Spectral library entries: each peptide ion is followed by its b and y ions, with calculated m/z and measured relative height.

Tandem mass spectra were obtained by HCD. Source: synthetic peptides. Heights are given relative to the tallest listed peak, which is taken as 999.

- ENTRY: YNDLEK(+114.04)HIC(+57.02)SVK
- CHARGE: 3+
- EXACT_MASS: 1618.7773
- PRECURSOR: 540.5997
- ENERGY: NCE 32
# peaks
147.113 500 "y1"
246.181 120 "y2"
278.114 210 "b2"
333.213 200 "y3"
372.197 110 "y6(2+)"
393.140 180 "b3"
493.244 579 "y4"
557.787 220 "y8(2+)"
606.328 400 "y5"
614.329 500 "y9(2+)"
671.843 999 "y10(2+)"
728.864 929 "y11(2+)"
743.387 629 "y6"
985.525 250 "y7"
1114.567 170 "y8"
//

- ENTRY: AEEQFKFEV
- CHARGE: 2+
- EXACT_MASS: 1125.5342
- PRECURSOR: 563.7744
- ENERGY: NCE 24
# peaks
118.086 460 "y1"
201.087 999 "b2"
247.129 90 "y2"
330.130 220 "b3"
394.197 140 "y3"
440.714 50 "b7(2+)"
458.188 190 "b4"
463.735 230 "y7(2+)"
505.235 390 "b8(2+)"
522.292 320 "y4"
528.256 50 "y8(2+)"
605.257 160 "b5"
669.361 589 "y5"
733.352 140 "b6"
797.419 380 "y6"
880.420 500 "b7"
926.462 819 "y7"
1009.463 749 "b8"
1055.504 40 "y8"
//

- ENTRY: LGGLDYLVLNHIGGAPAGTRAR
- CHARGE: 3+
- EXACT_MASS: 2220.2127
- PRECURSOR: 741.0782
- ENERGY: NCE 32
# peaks
171.113 242 "b2"
175.119 252 "y1"
228.134 337 "b3"
457.252 158 "y10(2+)"
513.794 105 "y11(2+)"
582.323 200 "y12(2+)"
619.309 116 "b6"
639.345 242 "y13(2+)"
695.887 673 "y14(2+)"
728.416 84 "y7"
732.393 126 "b7"
745.421 904 "y15(2+)"
801.963 736 "y16(2+)"
883.495 768 "y17(2+)"
913.496 189 "y10"
941.008 999 "y18(2+)"
997.550 221 "y19(2+)"
1026.061 389 "y20(2+)"
1026.580 294 "y11"
1054.572 620 "y21(2+)"
//

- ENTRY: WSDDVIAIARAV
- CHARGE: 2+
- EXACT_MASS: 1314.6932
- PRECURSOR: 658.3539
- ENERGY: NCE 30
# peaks
118.086 20 "y1"
189.123 30 "y2"
274.119 150 "b2"
345.224 90 "y3"
416.262 320 "y4"
504.173 180 "b4"
529.346 250 "y5"
564.296 20 "b10(2+)"
600.383 869 "y6"
603.241 130 "b5"
713.467 999 "y7"
716.325 30 "b6"
787.362 20 "b7"
812.535 180 "y8"
927.562 140 "y9"
1042.589 360 "y10"
1129.621 310 "y11"
//

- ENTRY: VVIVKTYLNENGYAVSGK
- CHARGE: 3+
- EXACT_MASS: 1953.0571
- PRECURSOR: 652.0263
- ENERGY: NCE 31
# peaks
147.113 769 "y1"
199.144 999 "b2"
204.134 270 "y2"
291.166 739 "y3"
312.228 280 "b3"
390.235 220 "y4"
461.272 500 "y5"
624.335 320 "y6"
681.357 579 "y7"
708.344 140 "y13(2+)"
772.391 879 "y14(2+)"
782.922 140 "b14(2+)"
795.400 679 "y8"
821.925 380 "y15(2+)"
878.467 909 "y16(2+)"
924.442 380 "y9"
928.002 200 "y17(2+)"
1038.485 340 "y10"
1151.569 260 "y11"
1314.632 250 "y12"
1415.680 330 "y13"
//

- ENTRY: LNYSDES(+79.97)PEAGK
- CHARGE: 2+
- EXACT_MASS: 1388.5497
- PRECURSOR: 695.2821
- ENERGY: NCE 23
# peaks
147.113 40 "y1"
204.134 190 "y2"
228.134 999 "b2"
275.171 140 "y3"
391.198 290 "b3"
478.230 80 "b4"
501.267 230 "y5"
581.719 360 "y10(2+)"
593.257 70 "b5"
638.740 190 "y11(2+)"
668.265 180 "y6"
722.299 30 "b6"
797.308 100 "y7"
912.335 310 "y8"
999.367 669 "y9"
1115.393 30 "b9"
1162.430 849 "y10"
1186.430 40 "b10"
1243.451 30 "b11"
1276.473 80 "y11"
//